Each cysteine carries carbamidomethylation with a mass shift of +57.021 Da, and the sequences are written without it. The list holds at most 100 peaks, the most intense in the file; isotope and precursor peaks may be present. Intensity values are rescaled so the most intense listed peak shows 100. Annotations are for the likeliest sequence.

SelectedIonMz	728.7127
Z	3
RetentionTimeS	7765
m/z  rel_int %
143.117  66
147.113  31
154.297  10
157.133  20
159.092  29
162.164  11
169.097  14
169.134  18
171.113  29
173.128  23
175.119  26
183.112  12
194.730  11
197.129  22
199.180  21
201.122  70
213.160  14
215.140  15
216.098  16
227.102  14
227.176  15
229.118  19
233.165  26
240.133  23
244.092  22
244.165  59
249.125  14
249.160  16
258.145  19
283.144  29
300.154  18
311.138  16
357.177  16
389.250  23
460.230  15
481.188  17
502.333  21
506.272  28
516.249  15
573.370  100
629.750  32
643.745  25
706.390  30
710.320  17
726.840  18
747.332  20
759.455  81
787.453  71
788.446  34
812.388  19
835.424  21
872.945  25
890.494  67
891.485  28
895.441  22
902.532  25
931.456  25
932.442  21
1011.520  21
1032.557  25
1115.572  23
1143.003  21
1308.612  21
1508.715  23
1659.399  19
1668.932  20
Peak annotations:
ion	m/z
y1	175.119
y3	389.250
y4	502.333
y5	573.370
y6	759.455
y7	890.494
y9	1032.557
b2	171.113
b3	258.145
b3-18	240.133
a2	143.117
Imm-W	159.092
Candidate peptides:
1. GLSIAPHTVEM(ox)AAMWAILTR, 45%
2. GISIAPHTVEM(ox)AAMWAILTR, 45%
Neutral mass: 2183.116 Da

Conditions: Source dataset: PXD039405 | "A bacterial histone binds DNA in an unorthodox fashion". The sample: organism: Bdellovibrio bacteriovorus; material: cells; extract: whole cell extract; method: Q Exactive, HCD, 120 min gradient. enzyme=trypsin. Fragment ions were generated by HCD.